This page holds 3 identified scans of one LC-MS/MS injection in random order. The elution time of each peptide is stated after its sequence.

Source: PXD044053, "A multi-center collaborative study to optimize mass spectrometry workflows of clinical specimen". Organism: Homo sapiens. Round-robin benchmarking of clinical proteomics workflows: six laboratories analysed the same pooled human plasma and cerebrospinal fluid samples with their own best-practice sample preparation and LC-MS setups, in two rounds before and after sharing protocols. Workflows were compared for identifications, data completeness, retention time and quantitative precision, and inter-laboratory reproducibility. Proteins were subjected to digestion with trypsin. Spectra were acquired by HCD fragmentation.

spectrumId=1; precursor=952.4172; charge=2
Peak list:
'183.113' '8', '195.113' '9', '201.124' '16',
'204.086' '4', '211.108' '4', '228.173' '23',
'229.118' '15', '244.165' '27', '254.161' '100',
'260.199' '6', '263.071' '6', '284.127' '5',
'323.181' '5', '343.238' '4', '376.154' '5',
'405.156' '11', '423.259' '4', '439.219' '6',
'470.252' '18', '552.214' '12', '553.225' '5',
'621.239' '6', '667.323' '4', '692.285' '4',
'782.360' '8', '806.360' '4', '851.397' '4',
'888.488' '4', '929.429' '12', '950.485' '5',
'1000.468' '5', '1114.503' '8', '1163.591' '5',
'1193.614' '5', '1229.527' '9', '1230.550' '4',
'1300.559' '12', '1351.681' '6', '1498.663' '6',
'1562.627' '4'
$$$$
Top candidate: EVLDM[Oxidation]ADNAFDDEYLK
Probability: 99%
What each peak is: 260.199 is y2, 423.259 is y3, 667.323 is y5, 782.360 is y6, 929.429 is y7, 1000.468 is y8, 1114.503 is y9, 1229.527 is y10, 1300.559 is y11, 1562.627 is y13, 229.118 is b2, 211.108 is b2-H2O, 439.219 is b4-H2O, 201.124 is a2, 376.154 is internal LDM[Oxidation]
RT (min): 57.8

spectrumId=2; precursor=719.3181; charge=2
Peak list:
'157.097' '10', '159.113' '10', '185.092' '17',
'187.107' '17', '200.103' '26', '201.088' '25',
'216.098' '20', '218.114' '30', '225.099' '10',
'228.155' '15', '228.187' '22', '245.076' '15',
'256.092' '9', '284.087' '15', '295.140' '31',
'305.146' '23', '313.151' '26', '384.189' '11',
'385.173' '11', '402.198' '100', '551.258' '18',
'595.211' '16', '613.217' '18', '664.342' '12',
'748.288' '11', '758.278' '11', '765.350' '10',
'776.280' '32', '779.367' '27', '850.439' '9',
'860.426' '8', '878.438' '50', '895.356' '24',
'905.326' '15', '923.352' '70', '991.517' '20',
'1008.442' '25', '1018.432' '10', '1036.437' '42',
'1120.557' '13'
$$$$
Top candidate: HSASDDYFIPSQA
Probability: 99%
What each peak is: 218.114 is y2, 305.146 is y3, 402.198 is y4, 225.099 is b2, 613.217 is b6, 776.280 is b7, 923.352 is b8, 1036.437 is b9, 200.103 is y2-H2O, 201.088 is y2-NH3, 384.189 is y4-H2O, 385.173 is y4-NH3, 595.211 is b6-H2O, 758.278 is b7-H2O, 1018.432 is b9-H2O, 748.288 is a7, 895.356 is a8, 1008.442 is a9, 157.097 is internal PS-CO, 185.092 is internal PS, 216.098 is internal SQ, 295.140 is internal PSQ-H2O, 313.151 is internal PSQ
RT (min): 48.7

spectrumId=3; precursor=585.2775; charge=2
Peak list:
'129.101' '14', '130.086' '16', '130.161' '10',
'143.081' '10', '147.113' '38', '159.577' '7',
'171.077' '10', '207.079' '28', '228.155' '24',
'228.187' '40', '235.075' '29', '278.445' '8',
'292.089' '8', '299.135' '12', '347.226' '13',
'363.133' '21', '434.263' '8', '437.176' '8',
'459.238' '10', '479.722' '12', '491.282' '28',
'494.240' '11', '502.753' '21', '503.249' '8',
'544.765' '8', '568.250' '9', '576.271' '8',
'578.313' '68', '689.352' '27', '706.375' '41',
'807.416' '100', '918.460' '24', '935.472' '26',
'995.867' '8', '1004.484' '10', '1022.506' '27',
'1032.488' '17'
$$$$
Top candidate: M[Oxidation]SQTQSGSTVK
Probability: 99%
What each peak is: 147.113 is y1, 347.226 is y3, 434.263 is y4, 491.282 is y5, 578.313 is y6, 706.375 is y7, 807.416 is y8, 935.472 is y9, 1022.506 is y10, 235.075 is b2, 363.133 is b3, 129.101 is y1-H2O, 130.086 is y1-NH3, 689.352 is y7-NH3, 918.460 is y9-NH3, 459.238 is y9-H2O++, 1004.484 is y10-H2O, 502.753 is y10-H2O++, 503.249 is y10-NH3++, 171.077 is b2-CH4SO, 299.135 is b3-CH4SO, 207.079 is a2, 576.271 is parent-H2O++
RT (min): 20.5